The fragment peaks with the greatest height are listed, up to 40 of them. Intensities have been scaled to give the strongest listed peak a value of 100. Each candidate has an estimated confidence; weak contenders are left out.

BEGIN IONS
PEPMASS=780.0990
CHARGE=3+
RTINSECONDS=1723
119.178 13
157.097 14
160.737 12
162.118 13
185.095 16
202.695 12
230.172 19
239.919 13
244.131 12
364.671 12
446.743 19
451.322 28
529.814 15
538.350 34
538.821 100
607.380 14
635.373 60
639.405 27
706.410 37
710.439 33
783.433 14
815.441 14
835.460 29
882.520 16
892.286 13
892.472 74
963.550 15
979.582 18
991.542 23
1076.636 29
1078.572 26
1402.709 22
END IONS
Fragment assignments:
451.322	y_1 +K[TMTpro]
538.350	y_2 +S
639.405	y_3 +T
710.439	y_4 +A
882.520	y_6 +TA
979.582	y_7 +P
1076.636	y_8 +P
538.821	y_8^2
635.373	b_4
706.410	b_5 +A
835.460	b_6 +E
892.472	b_7 +G
991.542	b_8 +V
1078.572	b_9 +S
529.814	y_8-18^2
607.380	a_4
963.550	a_8
157.097	internal GV
185.095	internal SP
244.131	internal GVS
Hits:
1. [TMTpro]-GSSVAEGVSPSPPTAATSK[TMTpro] [very strong, 99%]
Mods: a TMTpro tag on the N-terminus and a TMTpro tag on K19 | Elemental formula: C88[13C]14H170N22[15N]4O35 | Calculated mass: 2337.2673 Da | Intensity explained: 78% | Bonds covered: 13 of 18 | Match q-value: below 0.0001 | Protein: Microtubule cross-linking factor 3 (Mtcl3, Q6NZL0) | Residues: 206-224 | Species: Mus musculus | Measured neutral mass: 2337.275 Da

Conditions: Biological source: Mus musculus. The sample: material: medial prefrontal cortex. Peptides were generated by digestion with trypsin. Instrument | Orbitrap Fusion Lumos.